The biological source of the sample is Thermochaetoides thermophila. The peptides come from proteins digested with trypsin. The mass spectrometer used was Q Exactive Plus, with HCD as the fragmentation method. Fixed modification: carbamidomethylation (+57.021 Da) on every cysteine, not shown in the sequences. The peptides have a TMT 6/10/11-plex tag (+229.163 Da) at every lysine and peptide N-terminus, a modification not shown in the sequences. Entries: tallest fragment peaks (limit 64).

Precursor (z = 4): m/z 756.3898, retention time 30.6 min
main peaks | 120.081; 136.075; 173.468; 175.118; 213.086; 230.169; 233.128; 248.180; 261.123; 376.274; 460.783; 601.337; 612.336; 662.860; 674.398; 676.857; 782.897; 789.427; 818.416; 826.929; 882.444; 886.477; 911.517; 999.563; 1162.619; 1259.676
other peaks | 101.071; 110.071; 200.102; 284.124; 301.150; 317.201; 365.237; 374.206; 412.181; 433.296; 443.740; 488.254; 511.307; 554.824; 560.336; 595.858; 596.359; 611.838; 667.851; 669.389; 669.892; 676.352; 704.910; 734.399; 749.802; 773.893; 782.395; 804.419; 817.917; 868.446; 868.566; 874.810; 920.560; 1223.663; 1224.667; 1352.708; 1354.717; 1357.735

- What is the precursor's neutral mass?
  The neutral mass is 3021.530 Da, from (m/z − 1.00728) × 4.

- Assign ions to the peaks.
  175.118,y1
674.398,y5
789.427,y6
886.477,y7
443.740,y7^2
999.563,y8
1162.619,y9
1259.676,y10
920.560,b4
460.783,b4^2
511.307,b5^2
554.824,b6^2
1223.663,b7
612.336,b7^2
1352.708,b8
676.857,b8^2
782.897,b10^2
818.416,b11^2
882.444,b12^2
826.929,y14-H2O^2
667.851,b8-H2O^2
773.893,b10-H2O^2
200.102,internal AQ
213.086,internal PD
233.128,internal PY-CO
261.123,internal PY
284.124,internal PDA
374.206,internal PYL
412.181,internal PDAQ
101.071,imm(Q)
120.081,imm(F)
136.075,imm(Y)
230.169,cleaved tag
1224.667,b7 M+1

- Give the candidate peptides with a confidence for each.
  KAFDTSDEPDAQPYLPDSILWR (almost certain)

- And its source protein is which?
  asparagine synthase (glutamine-hydrolyzing) (CTHT_0063130, G0SEB2, Chaetomium thermophilum), residues 450 to 471.

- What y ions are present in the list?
  y1, y5, y6, y7, y8, y9 and y10.